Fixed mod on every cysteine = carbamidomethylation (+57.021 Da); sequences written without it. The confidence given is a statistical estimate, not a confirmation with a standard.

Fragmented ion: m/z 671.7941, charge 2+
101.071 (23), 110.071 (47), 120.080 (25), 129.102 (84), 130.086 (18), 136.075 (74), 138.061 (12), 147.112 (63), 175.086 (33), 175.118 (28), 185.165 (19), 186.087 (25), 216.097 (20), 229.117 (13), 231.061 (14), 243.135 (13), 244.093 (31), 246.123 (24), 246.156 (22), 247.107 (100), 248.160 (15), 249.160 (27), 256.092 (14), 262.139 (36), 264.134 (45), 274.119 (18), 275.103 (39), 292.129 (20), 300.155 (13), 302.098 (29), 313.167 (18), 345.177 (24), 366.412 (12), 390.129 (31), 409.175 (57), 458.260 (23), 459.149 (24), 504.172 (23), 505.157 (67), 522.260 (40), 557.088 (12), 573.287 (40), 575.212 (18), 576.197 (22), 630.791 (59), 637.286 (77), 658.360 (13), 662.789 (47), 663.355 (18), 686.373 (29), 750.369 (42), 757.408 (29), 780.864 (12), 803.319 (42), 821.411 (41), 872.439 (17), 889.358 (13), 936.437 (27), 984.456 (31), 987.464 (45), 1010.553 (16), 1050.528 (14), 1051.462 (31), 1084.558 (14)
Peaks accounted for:
147.112: y1 +K
262.139: y2 +D
409.175: y3 +M(ox)
522.260: y4 +I
637.286: y5 +D
750.369: y6 +L
821.411: y7 +A
936.437: y8 +D
1051.462: y9 +D
292.129: b2 +QY
129.102: y1-H2O
130.086: y1-NH3
345.177: y3-CH4SO
458.260: y4-CH4SO
573.287: y5-CH4SO
686.373: y6-CH4SO
757.408: y7-CH4SO
872.439: y8-CH4SO
987.464: y9-CH4SO
274.119: b2-H2O
275.103: b2-NH3
390.129: b3-NH3
504.172: b4-H2O
505.157: b4-NH3
575.212: b5-H2O
576.197: b5-NH3
803.319: b7-H2O
101.071: a1
264.134: a2
662.789: precursor-H2O++
229.117: internal-LD
231.061: internal-DD
300.155: internal-DAL
302.098: internal-DDA
136.075: imm(Y)
First choice: QYDDALDIM(ox)DK (0.99)
Modified residues: oxidation on M9; Molecular formula: C56H87N13O23S; Share of listed intensity explained: 64%; Bond coverage: 9 of 10; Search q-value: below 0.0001; Measured neutral mass: 1341.574 Da; Order not shown by the fragments: Q1-Y2

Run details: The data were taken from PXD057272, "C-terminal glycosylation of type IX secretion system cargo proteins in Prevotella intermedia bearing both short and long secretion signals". Sample species: Prevotella intermedia ATCC 25611 = DSM 20706. Conditions of this sample: strain: ATCC 25611; medium: brain-heart infusion and tryptic soy broth with hemin, vitamin K and cysteine; time: 24 h growth. The digestion used trypsin. Instrument | Orbitrap Fusion Lumos.